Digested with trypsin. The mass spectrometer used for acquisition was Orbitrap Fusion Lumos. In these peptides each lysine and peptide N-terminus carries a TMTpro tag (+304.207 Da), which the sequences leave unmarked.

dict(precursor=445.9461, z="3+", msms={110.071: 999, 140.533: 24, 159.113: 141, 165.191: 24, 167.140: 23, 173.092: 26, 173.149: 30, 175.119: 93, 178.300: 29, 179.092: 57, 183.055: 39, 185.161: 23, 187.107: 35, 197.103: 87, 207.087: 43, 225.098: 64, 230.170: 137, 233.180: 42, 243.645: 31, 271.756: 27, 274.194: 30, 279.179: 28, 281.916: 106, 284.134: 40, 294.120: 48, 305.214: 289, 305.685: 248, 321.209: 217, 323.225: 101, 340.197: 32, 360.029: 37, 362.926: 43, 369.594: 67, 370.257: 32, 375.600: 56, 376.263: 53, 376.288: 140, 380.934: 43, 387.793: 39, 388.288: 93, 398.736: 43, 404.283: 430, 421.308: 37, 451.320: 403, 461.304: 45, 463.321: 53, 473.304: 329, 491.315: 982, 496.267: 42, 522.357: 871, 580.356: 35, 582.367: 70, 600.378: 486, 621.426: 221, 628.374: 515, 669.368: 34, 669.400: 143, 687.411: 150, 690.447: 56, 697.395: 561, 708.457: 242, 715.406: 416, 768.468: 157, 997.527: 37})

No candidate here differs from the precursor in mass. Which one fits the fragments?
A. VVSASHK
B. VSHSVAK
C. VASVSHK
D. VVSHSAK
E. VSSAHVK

VSHSVAK, listed as B. Tally of matched b and y ions: 2 for A, 8 for B, 2 for C, 3 for D and 3 for E.

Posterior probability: 99%
Peak annotations: 110.071 is H immonium | 159.113 is internal-SV-CO | 187.107 is internal-SV | 197.103 is internal-SH-CO | 207.087 is internal-SH-H2O | 225.098 is internal-SH | 305.214 is whole tag | 305.685 is b3-H2O++ | 376.288 is a1 | 398.736 is b5-H2O++ | 404.283 is b1 | 451.320 is y1 | 463.321 is a2 | 473.304 is b2-H2O | 491.315 is b2 | 522.357 is y2 | 600.378 is a3 | 621.426 is y3 | 628.374 is b3 | 687.411 is a4 | 690.447 is y4-H2O | 697.395 is b4-H2O | 708.457 is y4 | 715.406 is b4